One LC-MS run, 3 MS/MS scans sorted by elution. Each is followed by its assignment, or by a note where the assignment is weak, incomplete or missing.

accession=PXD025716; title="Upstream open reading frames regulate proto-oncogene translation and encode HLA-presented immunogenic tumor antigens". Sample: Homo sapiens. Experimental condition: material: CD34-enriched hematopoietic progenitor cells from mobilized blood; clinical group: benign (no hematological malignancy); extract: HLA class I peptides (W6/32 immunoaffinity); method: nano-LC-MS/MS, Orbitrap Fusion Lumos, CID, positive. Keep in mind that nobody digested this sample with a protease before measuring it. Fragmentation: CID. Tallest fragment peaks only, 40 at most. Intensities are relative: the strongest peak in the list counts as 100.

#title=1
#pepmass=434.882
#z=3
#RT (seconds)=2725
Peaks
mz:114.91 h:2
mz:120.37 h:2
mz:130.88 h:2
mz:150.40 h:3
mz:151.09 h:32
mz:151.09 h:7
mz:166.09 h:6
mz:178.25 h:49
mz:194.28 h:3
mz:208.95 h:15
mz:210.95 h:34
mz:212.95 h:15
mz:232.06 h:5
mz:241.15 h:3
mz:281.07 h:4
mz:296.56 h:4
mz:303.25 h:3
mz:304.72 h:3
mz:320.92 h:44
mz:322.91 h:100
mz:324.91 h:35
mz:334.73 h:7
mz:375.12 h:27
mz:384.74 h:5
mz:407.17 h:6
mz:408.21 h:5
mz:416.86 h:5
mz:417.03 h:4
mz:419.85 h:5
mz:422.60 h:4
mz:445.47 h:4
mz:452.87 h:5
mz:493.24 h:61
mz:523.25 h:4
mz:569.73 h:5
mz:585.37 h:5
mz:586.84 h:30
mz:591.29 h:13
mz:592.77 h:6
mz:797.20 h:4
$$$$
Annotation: none made
Proposed peptide: unidentified
Precursor neutral mass: 1301.624 Da

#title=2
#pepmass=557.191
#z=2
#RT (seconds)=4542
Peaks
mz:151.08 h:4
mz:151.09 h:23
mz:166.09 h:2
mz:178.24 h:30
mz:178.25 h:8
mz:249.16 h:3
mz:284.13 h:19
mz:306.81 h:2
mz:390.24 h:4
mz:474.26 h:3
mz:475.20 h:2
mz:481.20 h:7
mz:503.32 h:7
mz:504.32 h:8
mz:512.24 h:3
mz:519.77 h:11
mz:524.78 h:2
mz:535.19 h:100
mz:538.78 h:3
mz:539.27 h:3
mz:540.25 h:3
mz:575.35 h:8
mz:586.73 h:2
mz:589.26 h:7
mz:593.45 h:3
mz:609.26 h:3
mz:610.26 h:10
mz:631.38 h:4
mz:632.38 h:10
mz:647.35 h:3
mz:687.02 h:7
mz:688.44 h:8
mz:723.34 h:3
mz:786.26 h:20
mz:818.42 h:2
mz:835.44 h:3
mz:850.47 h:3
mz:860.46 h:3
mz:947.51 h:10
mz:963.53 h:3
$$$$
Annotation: none made
Proposed peptide: none found
Precursor neutral mass: 1112.367 Da
Several fragments fit a peptide of similar m/z: LYIIQNNSF, charge 2, m/z 556.29; its peaks: 166.09 (y1); 390.24 (b3); 481.20 (y4); 503.32 (b4); 609.26 (y5); 631.38 (b5)

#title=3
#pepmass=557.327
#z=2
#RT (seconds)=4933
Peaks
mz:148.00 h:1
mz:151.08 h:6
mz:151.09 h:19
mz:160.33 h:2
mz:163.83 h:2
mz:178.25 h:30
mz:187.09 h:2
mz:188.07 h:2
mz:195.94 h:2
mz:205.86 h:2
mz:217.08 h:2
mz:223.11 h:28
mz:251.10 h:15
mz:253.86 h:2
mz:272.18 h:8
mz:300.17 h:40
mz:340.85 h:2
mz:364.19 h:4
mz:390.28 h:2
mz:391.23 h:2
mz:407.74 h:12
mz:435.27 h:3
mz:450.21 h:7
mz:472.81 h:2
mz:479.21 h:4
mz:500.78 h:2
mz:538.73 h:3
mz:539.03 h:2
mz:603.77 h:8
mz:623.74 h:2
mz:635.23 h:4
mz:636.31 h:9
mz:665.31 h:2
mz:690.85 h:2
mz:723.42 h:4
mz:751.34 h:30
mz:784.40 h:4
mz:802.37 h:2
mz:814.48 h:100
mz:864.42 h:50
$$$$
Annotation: 272.18 (a2); 300.17 (b2); 391.23 (y3); 407.74 (y8++); 500.78 (y9++); 723.42 (b7); 814.48 (y8)
Proposed peptide: IWPGGVLPKF (prob. 25%)
Precursor neutral mass: 1112.639 Da
Probable co-eluting peptide: SYLDSVHFF, charge 2, m/z 557.76; its peaks: 251.10 (b2); 364.19 (b3); 450.21 (y3); 479.21 (b4); 636.31 (y5); 665.31 (b6); 751.34 (y6); 802.37 (b7); 864.42 (y7)